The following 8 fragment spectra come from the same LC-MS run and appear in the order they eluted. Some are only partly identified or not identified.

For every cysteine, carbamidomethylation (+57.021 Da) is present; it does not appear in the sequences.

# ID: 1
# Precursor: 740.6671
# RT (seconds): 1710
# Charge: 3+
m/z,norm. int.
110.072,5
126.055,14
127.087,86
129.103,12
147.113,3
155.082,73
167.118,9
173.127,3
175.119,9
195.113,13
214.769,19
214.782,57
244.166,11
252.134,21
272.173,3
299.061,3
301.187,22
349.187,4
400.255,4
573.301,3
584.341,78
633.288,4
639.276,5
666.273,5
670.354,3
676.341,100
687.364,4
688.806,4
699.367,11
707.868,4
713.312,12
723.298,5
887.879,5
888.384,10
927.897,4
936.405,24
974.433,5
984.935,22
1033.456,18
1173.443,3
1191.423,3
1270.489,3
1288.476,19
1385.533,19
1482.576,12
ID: GPPPPPGDENREM[+31.9898]DDPSVGPK 85%; or none of these 15%
Fragment annotation: 127.087 [a_2] | 584.341 [y_6] | 155.082 [b_2] | 936.405 [y_17++] | 984.935 [y_18++] | 301.187 [y_3] | 252.134 [b_3] | 1033.456 [y_19++] | 195.113 [PP internal] | 129.103 [y_1-H2O] | 244.166 [y_2] | 699.367 [y_7] | 167.118 [PP-CO internal] | 887.879 [y_16++] | 400.255 [y_4] | 927.897 [y_17-NH3++] | 688.806 [y_12++] | 349.187 [b_4] | 147.113 [y_1]

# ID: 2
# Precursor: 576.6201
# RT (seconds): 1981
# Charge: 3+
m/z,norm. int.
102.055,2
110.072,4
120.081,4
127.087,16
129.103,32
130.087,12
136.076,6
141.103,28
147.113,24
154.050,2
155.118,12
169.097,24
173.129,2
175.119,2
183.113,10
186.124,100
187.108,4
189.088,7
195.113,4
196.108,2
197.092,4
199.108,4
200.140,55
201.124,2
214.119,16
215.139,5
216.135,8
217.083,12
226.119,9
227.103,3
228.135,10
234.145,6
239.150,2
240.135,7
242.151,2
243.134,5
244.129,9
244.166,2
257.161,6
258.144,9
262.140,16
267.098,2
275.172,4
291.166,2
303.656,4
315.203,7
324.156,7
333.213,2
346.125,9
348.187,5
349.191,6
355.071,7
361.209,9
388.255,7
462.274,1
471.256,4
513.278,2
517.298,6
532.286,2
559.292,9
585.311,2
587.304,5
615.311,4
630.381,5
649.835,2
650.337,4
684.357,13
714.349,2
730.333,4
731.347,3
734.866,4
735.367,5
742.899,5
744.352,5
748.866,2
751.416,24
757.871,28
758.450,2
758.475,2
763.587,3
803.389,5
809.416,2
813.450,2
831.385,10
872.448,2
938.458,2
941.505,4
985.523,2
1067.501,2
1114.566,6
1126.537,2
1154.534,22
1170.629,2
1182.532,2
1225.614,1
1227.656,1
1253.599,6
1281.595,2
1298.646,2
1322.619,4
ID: NVSEELDRTPPEVS[+27.9949]K 85%; or none of these 15%
Fragment annotation: 186.124 [a_2] | 129.103 [y_1-H2O] | 757.871 [y_13++] | 147.113 [y_1] | 214.119 [b_2] | 262.140 [y_2] | 684.357 [y_6] | 130.087 [y_1-NH3] | 361.209 [y_3] | 244.129 [y_2-H2O] | 346.125 [SEE internal] | 324.156 [PPE internal] | 587.304 [y_5] | 471.256 [y_8++] | 197.092 [b_2-NH3] | 941.505 [y_8] | 102.055 [immonium E] | 585.311 [y_10++] | 649.835 [y_11++] | 714.349 [y_12++] | 748.866 [y_13-H2O++] | 196.108 [b_2-H2O]

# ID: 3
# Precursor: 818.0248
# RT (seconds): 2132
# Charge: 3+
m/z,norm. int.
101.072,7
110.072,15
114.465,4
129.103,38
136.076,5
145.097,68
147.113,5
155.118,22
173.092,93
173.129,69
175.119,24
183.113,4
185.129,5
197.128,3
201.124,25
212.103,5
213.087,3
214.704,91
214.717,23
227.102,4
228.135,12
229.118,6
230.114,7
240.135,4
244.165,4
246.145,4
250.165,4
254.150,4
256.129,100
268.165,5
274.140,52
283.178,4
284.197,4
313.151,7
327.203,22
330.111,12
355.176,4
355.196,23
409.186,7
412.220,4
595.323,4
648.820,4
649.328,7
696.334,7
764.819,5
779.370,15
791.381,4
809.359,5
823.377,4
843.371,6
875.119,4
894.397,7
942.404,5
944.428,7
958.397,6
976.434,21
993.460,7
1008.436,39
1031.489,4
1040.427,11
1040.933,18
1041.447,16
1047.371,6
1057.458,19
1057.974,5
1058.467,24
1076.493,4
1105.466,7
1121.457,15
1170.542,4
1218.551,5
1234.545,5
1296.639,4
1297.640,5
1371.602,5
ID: TATVGGAM[+15.9949]MGSTHIYDM[+31.9898]STVMSR 20%; or TATVGGAM[+15.9949]MGSTHIYDMSTVM[+31.9898]SR 10%; or TATVGGAMM[+15.9949]GSTHIYDMSTVM[+31.9898]SR 10%; or none of these 60%
Fragment annotation for the leading candidate: 256.129 [b_3-H2O] | 173.092 [b_2] | 145.097 [a_2] | 274.140 [b_3] | 1008.436 [y_19-CH4SO++] | 175.119 [y_1] | 355.196 [b_4-H2O] | 1040.933 [y_19++ isotope] | 1121.457 [y_9] | 110.072 [immonium H] | 1040.427 [y_19++] | 843.371 [y_7] | 958.397 [y_8] | 1234.545 [y_10] | 1371.602 [y_11] | 136.076 [immonium Y] | 246.145 [a_3] | 412.220 [b_5-H2O]

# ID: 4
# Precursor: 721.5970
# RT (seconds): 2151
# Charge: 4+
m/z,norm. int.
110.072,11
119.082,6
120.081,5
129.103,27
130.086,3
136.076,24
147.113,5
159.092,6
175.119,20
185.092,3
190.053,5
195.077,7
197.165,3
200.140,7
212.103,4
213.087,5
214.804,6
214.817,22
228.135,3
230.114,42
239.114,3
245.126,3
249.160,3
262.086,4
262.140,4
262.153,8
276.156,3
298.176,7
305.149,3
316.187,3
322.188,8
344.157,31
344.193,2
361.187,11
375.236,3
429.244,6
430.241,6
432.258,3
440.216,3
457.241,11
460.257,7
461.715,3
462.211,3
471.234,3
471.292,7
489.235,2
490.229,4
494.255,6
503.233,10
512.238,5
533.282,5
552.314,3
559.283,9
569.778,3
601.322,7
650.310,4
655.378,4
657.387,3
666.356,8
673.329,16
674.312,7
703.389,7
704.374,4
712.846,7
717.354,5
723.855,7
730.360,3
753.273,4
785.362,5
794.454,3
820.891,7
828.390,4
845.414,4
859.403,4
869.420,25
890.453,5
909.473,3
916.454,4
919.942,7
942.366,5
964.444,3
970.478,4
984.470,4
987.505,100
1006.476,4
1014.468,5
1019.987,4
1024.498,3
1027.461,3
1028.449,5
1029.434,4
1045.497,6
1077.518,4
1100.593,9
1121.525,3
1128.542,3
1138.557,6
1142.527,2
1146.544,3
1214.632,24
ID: KLSSWDQAETPGHTPSLRW[+31.9898]DETPGR 85%; or none of these 15%
Fragment annotation: 987.505 [b_18-H2O++] | 869.420 [y_15++] | 175.119 [y_1] | 673.329 [y_11++] | 110.072 [immonium H] | 559.283 [y_5] | 919.942 [y_16++] | 820.891 [y_14++] | 723.855 [y_12++] | 298.176 [PSL internal] | 674.312 [y_6] | 1045.497 [b_9] | 159.092 [immonium W] | 430.241 [y_4] | 717.354 [b_6] | 828.390 [b_7-NH3] | 916.454 [b_8] | 1019.987 [y_18++] | 845.414 [b_7] | 984.470 [y_17++] | 1146.544 [b_10] | 1128.542 [b_10-H2O]

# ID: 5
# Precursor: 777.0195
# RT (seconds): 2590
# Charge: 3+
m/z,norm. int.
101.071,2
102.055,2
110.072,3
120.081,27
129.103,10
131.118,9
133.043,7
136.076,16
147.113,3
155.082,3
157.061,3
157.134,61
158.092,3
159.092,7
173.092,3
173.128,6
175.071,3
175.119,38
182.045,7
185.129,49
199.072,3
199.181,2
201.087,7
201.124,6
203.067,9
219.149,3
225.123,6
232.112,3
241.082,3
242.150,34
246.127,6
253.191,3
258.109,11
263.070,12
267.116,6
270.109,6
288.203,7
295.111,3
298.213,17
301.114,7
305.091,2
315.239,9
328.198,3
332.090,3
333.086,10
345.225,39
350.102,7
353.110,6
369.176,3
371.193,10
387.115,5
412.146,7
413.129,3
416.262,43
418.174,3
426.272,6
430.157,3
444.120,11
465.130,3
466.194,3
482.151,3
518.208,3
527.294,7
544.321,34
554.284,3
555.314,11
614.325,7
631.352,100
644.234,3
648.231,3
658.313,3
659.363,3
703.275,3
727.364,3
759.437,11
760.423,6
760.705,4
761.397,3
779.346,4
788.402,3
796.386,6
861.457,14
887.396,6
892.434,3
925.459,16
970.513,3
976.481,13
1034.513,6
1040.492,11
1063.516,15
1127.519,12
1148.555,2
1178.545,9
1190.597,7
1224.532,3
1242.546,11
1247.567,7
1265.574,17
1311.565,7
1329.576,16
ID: AILQEN[+0.9840]GCLSDSDM[+15.9949]FSQAGLR 98%
Fragment annotation: 631.352 [y_6] | 157.134 [a_2] | 185.129 [b_2] | 416.262 [y_4] | 345.225 [y_3] | 175.119 [y_1] | 544.321 [y_5] | 242.150 [LQ internal] | 120.081 [immonium F] | 298.213 [b_3] | 1265.574 [y_12-CH4SO] | 925.459 [y_8] | 1329.576 [y_12] | 1063.516 [y_10-CH4SO] | 861.457 [y_8-CH4SO] | 976.481 [y_9-CH4SO] | 1127.519 [y_10] | 263.070 [DM[+15.9949] internal] | 555.314 [b_5] | 258.109 [QE internal] | 1242.546 [y_11] | 1040.492 [y_9] | 371.193 [LQE internal] | 333.086 [N[+0.9840]GC internal] | 1178.545 [y_11-CH4SO] | 203.067 [SD internal] | 288.203 [y_2] | 133.043 [immonium C(cam)] | 1311.565 [y_12-H2O] | 527.294 [y_5-NH3] | 350.102 [SDM[+15.9949] internal] | 614.325 [y_6-NH3] | 887.396 [b_8] | 267.116 [M[+15.9949]F-CO internal] | 173.128 [LS-CO internal] | 201.124 [LS internal] | 426.272 [b_4] | 465.130 [DSDM[+15.9949] internal] | 418.174 [GCLS internal] | 158.092 [y_1-NH3] | 332.090 [SDM[+15.9949]-H2O internal] | 430.157 [QEN[+0.9840]G internal] | 175.071 [SD-CO internal] | 1224.532 [y_11-H2O] | 295.111 [M[+15.9949]F internal] | 727.364 [b_7] | 761.397 [y_7-NH3] | 328.198 [y_3-NH3] | 102.055 [immonium E] | 101.071 [immonium Q]

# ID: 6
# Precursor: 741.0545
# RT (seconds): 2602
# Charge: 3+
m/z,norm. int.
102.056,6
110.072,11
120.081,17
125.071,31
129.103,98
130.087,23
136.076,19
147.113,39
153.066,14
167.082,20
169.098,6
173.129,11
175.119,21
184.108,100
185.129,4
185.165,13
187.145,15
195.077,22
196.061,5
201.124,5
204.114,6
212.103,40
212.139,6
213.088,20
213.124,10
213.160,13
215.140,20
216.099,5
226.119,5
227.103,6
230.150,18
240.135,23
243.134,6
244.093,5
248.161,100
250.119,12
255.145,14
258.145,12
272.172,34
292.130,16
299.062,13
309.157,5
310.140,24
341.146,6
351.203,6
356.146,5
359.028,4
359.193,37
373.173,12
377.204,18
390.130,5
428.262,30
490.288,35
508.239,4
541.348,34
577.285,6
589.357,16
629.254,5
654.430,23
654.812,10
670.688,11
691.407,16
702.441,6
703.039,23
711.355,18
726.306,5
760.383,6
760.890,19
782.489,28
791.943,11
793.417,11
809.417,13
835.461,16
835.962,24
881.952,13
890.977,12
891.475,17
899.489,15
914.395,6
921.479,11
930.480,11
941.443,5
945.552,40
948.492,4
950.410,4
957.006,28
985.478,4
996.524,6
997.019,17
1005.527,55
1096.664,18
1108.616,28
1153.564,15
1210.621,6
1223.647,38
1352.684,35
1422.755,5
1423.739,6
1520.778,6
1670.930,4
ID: NPPN[+0.9840]QSSNERPPSLLVIETK 95%
Fragment annotation: 184.108 [a_2] | 248.161 [y_2] | 129.103 [y_1-H2O] | 1005.527 [y_18++] | 212.103 [b_2] | 147.113 [y_1] | 359.193 [y_3-H2O] | 490.288 [y_4] | 957.006 [y_17++] | 310.140 [PPN[+0.9840] internal] | 835.962 [y_15++ isotope] | 130.087 [y_1-NH3] | 703.039 [y_19+++] | 195.077 [b_2-NH3] | 1096.664 [y_10] | 230.150 [y_2-H2O] | 377.204 [y_3] | 997.019 [y_18-NH3++] | 891.475 [y_16-NH3++ isotope] | 835.461 [y_15++] | 691.407 [y_12++] | 292.130 [b_3-NH3] | 589.357 [y_5] | 899.489 [y_16++] | 890.977 [y_16-NH3++] | 791.943 [y_14++] | 670.688 [y_18+++] | 702.441 [y_6] | 341.146 [PN[+0.9840]Q internal] | 102.056 [immonium E] | 996.524 [y_18-H2O++] | 309.157 [b_3] | 726.306 [b_7] | 629.254 [PN[+0.9840]QSSN internal] | 948.492 [y_17-NH3++]

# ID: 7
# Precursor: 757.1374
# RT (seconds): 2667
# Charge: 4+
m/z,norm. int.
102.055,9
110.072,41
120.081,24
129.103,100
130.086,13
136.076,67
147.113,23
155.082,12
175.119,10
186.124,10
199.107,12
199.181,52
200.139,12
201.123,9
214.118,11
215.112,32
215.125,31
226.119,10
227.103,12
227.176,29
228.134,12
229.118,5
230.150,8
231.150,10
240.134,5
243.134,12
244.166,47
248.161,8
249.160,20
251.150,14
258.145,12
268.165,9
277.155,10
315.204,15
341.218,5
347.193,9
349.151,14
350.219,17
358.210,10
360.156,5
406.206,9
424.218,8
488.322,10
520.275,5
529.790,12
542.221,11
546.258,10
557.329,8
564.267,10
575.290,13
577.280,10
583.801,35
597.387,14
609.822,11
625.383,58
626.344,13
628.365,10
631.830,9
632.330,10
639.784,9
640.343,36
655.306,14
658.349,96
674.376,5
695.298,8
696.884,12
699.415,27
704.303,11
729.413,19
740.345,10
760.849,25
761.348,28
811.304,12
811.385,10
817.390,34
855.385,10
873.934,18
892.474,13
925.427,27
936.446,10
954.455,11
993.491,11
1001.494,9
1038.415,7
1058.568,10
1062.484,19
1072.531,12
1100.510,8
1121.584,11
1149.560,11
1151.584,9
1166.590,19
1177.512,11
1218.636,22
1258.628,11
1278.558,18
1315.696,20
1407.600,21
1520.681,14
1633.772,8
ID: KFVIHPESNNLIIIETDHNAYTEAT[+27.9949]K 40%; or KFVIHPESNNLIIIETDHNAYT[+27.9949]EATK 35%; or none of these 25%
Fragment annotation for the leading candidate: 129.103 [y_1-H2O] | 136.076 [immonium Y] | 625.383 [b_5] | 110.072 [immonium H] | 640.343 [b_11++] | 583.801 [b_10++] | 817.390 [y_14++] | 761.348 [y_13++ isotope] | 925.427 [y_8] | 760.849 [y_13++] | 120.081 [immonium F] | 147.113 [y_1] | 1407.600 [y_12] | 1062.484 [y_9] | 1166.590 [b_10] | 1278.558 [y_11] | 873.934 [y_15++] | 350.219 [VIH internal] | 1520.681 [y_13] | 597.387 [a_5] | 655.306 [PESNNL internal] | 349.151 [NAY internal] | 575.290 [b_10-NH3++] | 130.086 [y_1-NH3] | 258.145 [y_2-H2O] | 696.884 [b_12++] | 542.221 [PESNN internal] | 1177.512 [y_10] | 704.303 [y_12++] | 1149.560 [b_10-NH3] | 811.385 [y_7] | 740.345 [y_6] | 358.210 [b_3-NH3] | 632.330 [b_11-NH3++ isotope] | 577.280 [y_5] | 488.322 [b_4] | 639.784 [y_11++] | 631.830 [b_11-NH3++] | 347.193 [y_3] | 102.055 [immonium E] | 1633.772 [y_14] | 695.298 [y_12-H2O++] | 341.218 [NLI internal]

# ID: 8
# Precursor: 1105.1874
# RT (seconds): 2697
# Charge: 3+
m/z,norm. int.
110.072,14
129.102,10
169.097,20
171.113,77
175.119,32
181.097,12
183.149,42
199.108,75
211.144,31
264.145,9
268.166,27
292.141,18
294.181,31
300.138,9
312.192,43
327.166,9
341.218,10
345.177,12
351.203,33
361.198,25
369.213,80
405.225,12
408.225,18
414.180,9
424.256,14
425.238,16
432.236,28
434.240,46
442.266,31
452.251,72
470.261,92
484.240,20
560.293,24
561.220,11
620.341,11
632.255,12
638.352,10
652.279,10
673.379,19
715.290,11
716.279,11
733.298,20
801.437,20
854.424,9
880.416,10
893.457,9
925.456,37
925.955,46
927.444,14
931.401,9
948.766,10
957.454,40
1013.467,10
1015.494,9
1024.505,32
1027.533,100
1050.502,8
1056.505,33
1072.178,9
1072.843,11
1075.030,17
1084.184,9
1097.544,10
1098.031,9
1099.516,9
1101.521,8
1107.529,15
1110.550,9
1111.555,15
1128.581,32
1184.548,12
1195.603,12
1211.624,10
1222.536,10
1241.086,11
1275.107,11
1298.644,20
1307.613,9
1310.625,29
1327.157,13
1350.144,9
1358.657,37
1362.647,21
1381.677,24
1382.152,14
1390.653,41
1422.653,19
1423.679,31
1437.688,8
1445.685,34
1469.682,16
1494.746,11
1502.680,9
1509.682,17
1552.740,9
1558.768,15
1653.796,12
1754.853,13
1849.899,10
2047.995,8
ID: TPIGTPAMNM[+15.9949]ATPTPGHIM[+31.9898]SMTPEQLQAWR 25%; or TPIGTPAM[+15.9949]NMATPTPGHIMSM[+31.9898]TPEQLQAWR 25%; or TPIGTPAM[+15.9949]NMATPTPGHIM[+31.9898]SMTPEQLQAWR 20%; or TPLGTPAM[+15.9949]NMATPTPGHLM[+31.9898]SMTPEQLQAWR 20%
Fragment annotation for the leading candidate: 1027.533 [y_8] | 470.261 [b_5] | 369.213 [b_4] | 171.113 [a_2] | 199.108 [b_2] | 452.251 [b_5-H2O] | 312.192 [b_3] | 183.149 [PI-CO internal] | 1390.653 [y_25-CH4SO++] | 957.454 [y_16++] | 351.203 [b_4-H2O] | 1056.505 [y_18++] | 1128.581 [y_9] | 175.119 [y_1] | 211.144 [PI internal] | 294.181 [b_3-H2O] | 442.266 [a_5] | 432.236 [y_3] | 268.166 [PIG internal] | 361.198 [y_2] | 560.293 [y_4] | 801.437 [y_6] | 169.097 [PA internal] | 1422.653 [y_25++] | 673.379 [y_5] | 292.141 [PGH internal] | 1509.682 [y_12] | 1111.555 [y_9-NH3] | 110.072 [immonium H] | 1184.548 [b_12-H2O] | 181.097 [b_2-H2O] | 405.225 [PGHI internal] | 632.255 [PAMNM[+15.9949]A internal] | 620.341 [b_7-H2O] | 561.220 [PAMNM[+15.9949] internal] | 638.352 [b_7] | 880.416 [y_14++] | 341.218 [a_4] | 300.138 [PAM internal] | 414.180 [HIM[+31.9898] internal] | 1099.516 [precursor-NH3+++] | 327.166 [GTPA internal] | 1098.031 [y_19-H2O++]

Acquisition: Monoclonal antibodies were used to immunoprecipitate their target proteins from cell culture extracts, maize or zebrafish tissue lysates. The specific bands, identified by comparison with a negative antibody control on SDS-PAGE and Western blot, were excised and analysed by LC-MS/MS to identify the antigen. The sample: material: SDS-PAGE gel band of immunoprecipitate; treatment: immunoprecipitation with monoclonal antibody; extract: antibody pull-down, in-gel digest. Proteolysis was carried out with trypsin. Ions fragmented via HCD.